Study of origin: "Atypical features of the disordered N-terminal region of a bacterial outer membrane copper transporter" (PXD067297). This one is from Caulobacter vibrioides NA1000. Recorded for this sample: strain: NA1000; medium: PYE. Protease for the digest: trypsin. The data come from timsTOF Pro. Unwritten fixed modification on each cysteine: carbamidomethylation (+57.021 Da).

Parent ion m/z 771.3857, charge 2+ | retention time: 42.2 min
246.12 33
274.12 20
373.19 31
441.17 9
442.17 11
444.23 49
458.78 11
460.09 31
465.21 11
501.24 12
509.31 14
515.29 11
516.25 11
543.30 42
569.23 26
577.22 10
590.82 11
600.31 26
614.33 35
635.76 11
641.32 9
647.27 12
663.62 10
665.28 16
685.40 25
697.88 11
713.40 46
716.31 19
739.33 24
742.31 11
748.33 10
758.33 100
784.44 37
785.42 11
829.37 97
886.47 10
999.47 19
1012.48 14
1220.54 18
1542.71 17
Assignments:
m/z 758.33: y7
m/z 829.37: y8 +A
m/z 999.47: y10 +GI
m/z 274.12: b2 +CI
m/z 373.19: b3 +V
m/z 444.23: b4 +A
m/z 543.30: b5 +V
m/z 600.31: b6 +G
m/z 713.40: b7 +I
m/z 784.44: b8 +A
m/z 246.12: a2
m/z 685.40: a7
m/z 441.17: PNND internal
Rank 1: CIVAVGIAPNNDGLE
Confidence: 99%
Next best: none
Modified residues: only the fixed ones
Formula: C65H108N18O23S
Precursor mass error: +0.8 ppm
Bond coverage: 7 of 14
From protein: Dihydrolipoyl dehydrogenase (CCNA_01805, A0A0H3C955)
Protein's organism: Caulobacter vibrioides
Precursor neutral mass: 1540.757 Da
Peptide ends: one end was not made by the enzyme
Stretches of unproven order: C1-I2, P9-E15